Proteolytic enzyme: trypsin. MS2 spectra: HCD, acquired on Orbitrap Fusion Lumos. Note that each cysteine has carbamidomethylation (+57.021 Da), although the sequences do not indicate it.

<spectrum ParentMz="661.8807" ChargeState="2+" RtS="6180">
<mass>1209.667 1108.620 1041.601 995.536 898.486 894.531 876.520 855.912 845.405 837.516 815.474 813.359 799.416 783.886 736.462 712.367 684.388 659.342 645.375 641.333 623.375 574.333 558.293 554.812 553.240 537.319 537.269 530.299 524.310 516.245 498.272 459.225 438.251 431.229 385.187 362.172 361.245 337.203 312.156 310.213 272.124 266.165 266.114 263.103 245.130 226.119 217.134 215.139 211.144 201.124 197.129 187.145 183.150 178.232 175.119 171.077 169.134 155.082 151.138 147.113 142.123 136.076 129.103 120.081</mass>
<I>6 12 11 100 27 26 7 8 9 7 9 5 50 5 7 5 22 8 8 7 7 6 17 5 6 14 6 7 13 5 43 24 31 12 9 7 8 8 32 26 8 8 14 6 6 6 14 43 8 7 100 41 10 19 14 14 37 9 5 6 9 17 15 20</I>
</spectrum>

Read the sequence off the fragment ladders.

Precursor m/z 661.8807, charge 2+, neutral mass 1321.747 Da.

y series from the C-terminal end, starting value H2O + H+ (19.018):
y1 151.138: +132.120 = K(+4.03)
y2 266.165: +115.027 = D
y3 337.203: +71.038 = A
y4 438.251: +101.048 = T
y5 537.319: +99.068 = V
y6 684.388: +147.069 = F
y7 799.416: +115.028 = D
y8 898.486: +99.070 = V
y9 995.536: +97.050 = P
y10 1108.620: +113.084 = L/I
y11 1209.667: +101.047 = T
The last y ion falls 113.09 short of MH+, which corresponds to L/I

Result: ITLPVDFVTADK(+4.03), 1321.743 Da (calculated). The masses do not tell L from I, so that choice is not read from the ladders.

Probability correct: 99%
Fragment ions:
y1+ +K(+4.03)	151.138
y2+ +D	266.165
y3+ +A	337.203
y4+ +T	438.251
y5+ +V	537.319
y6+ +F	684.388
y7+ +D	799.416
y8+ +V	898.486
y9+ +P	995.536
y9++	498.272
y10+ +L	1108.620
y10++	554.812
y11+ +T	1209.667
b2+ +IT	215.139
b2-H2O+	197.129
b3-H2O+	310.213
a2+	187.145
LP-CO internal	183.150
VT internal	201.124
LP internal	211.144
DF internal	263.103
PVD internal	312.156
VDF internal	362.172
PVDF internal	459.225
PVDFV internal	558.293
PVDFVT internal	659.342
immonium F	120.081